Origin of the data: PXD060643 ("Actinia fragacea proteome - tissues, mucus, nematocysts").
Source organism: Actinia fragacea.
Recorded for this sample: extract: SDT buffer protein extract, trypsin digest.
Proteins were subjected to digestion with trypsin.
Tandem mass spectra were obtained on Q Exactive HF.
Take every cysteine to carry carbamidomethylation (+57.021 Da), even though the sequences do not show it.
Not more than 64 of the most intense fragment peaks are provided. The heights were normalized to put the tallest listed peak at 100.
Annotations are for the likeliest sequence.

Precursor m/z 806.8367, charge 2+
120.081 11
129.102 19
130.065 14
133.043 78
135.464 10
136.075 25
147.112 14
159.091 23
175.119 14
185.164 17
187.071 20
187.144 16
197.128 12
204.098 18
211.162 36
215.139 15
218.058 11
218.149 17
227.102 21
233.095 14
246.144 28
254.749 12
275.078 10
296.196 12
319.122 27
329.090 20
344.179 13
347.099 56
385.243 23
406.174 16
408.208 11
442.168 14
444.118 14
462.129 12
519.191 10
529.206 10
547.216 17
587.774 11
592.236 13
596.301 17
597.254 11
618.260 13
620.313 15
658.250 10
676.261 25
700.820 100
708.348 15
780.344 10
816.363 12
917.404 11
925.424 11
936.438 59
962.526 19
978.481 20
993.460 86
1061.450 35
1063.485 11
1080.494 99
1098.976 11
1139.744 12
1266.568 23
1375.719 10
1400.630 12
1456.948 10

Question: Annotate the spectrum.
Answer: y1 at 147.112, y2 at 218.149, y5 at 596.301, y9 at 936.438, y10 at 993.460, y11 at 1080.494, y12 at 1266.568, b2 at 187.071, b3 at 347.099, y1-H2O at 129.102, b3-H2O at 329.090, imm(C(cam)) at 133.043, imm(Y) at 136.075, imm(W) at 159.091

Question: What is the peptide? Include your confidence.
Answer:
1) GECWSGPGGENTYAK, very high

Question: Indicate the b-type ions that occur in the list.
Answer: b2 and b3.

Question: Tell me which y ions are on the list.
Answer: y1, y2, y5, y9, y10, y11 and y12.

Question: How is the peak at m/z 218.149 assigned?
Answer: The annotation at m/z 218.149 is y2, which stands for the last 2 residues (AK), charge 1+.